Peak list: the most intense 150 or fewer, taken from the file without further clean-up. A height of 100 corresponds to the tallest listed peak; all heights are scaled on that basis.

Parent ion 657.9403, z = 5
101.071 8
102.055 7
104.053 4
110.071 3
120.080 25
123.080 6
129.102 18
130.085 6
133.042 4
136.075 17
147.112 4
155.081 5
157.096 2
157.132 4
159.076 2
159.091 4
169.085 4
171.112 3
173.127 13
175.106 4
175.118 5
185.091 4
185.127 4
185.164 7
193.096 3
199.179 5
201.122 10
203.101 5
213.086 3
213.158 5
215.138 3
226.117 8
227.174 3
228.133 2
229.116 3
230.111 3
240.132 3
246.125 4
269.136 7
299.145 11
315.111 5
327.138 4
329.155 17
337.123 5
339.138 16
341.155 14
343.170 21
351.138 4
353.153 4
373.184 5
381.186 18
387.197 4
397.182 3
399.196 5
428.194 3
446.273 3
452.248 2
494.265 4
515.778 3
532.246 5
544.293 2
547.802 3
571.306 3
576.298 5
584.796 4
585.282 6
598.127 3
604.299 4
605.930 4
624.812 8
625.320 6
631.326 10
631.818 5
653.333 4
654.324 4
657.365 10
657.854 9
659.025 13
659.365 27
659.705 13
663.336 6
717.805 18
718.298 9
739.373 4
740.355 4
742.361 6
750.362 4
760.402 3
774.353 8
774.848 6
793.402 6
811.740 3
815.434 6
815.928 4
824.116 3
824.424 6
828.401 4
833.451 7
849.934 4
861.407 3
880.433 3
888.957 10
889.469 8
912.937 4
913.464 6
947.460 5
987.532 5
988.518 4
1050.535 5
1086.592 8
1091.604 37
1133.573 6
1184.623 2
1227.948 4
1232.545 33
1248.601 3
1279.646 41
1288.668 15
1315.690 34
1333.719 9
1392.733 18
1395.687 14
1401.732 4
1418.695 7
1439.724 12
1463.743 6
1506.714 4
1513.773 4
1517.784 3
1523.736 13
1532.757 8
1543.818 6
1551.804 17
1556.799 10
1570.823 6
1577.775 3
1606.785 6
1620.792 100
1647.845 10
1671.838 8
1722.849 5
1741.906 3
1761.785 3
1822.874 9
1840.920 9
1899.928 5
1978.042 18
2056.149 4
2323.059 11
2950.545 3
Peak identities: 101.071 -> imm Q, 104.053 -> imm M, 110.071 -> imm H, 120.080 -> imm F, 129.102 -> y1-H2O, 130.085 -> y1-NH3, 147.112 -> y1, 159.076 -> b2, 159.091 -> imm W, 373.184 -> int PQF, 387.197 -> int WVT, 576.298 -> b11++, 624.812 -> y11++, 631.326 -> b12-H2O++, 631.818 -> b12-NH3++, 654.324 -> precursor-H2O^5, 663.336 -> y6, 824.424 -> b16-H2O++, 947.460 -> y17++, 1050.535 -> b10, 1133.573 -> b11-H2O, 1184.623 -> y11-CH4SO, 1248.601 -> y11, 1279.646 -> b12, 1392.733 -> b13, 1395.687 -> y12, 1463.743 -> b14, 1506.714 -> y13-NH3, 1523.736 -> y13, 1556.799 -> y14-CH4SO, 1620.792 -> y14, 1647.845 -> b16-H2O, 1822.874 -> y16
Top hit: GTLKGHNGWVTQIATTPQFPDM[+15.9949]ILSASRDK - probable, 90%
Molecular formula: C144H229N41O45S
Theoretical neutral mass: 3284.6612 Da
Precursor mass error: +1.2 ppm
Source protein: Small ribosomal subunit protein RACK1 (RACK1, P63244)
Taxon: Homo sapiens

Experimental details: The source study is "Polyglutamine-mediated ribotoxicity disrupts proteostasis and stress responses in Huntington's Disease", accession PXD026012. The study's record names Homo sapiens and Mus musculus. Sample details: method: HCD, Orbitrap MS/MS peak list (MaxQuant). Proteins were proteolysed with trypsin. The software merged each recognised isotope cluster into one peak at charge 1.